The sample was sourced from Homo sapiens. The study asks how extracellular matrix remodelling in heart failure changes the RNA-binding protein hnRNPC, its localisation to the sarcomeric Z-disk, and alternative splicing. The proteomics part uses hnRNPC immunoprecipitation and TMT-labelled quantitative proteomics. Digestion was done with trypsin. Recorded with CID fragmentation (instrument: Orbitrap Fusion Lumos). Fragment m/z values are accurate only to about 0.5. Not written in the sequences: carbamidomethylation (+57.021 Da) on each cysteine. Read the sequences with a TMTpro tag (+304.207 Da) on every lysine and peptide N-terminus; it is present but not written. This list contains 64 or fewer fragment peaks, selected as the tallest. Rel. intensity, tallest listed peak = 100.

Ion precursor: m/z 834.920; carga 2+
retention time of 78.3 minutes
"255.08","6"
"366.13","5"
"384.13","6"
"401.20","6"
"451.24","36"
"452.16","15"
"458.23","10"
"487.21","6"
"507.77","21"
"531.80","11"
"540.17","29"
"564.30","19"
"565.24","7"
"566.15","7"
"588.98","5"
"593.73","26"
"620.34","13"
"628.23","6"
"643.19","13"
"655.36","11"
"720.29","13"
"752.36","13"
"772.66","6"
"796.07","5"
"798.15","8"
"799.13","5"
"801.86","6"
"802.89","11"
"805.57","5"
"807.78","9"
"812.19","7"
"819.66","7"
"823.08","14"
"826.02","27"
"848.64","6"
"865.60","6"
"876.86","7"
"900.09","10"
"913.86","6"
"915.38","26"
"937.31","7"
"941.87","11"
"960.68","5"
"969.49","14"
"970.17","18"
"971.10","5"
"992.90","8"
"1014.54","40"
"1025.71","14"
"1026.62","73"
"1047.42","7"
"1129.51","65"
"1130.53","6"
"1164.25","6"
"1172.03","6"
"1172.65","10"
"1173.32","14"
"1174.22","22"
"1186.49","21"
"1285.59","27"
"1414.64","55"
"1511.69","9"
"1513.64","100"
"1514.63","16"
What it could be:
  FNWYVDGVEVH, confident, 99%
Modifications: only the fixed ones
Chemical formula: C73[13C]7H110N16[15N]2O21
Bond coverage: 8 of 10
Interpreted peaks:
m/z 1513.64: b(10)
m/z 1129.51: b(6)
m/z 1414.64: b(9)
m/z 1014.54: b(5)
m/z 540.17: y(5)
m/z 1285.59: b(8)
m/z 826.02: prec-H2O++
m/z 915.38: b(4)
m/z 1186.49: b(7)
m/z 1514.63: b(10) M+1
m/z 752.36: b(3)
m/z 655.36: y(6)
m/z 384.13: y(3)
m/z 255.08: y(2)
m/z 1130.53: b(6) M+1
m/z 366.13: y(3)-H2O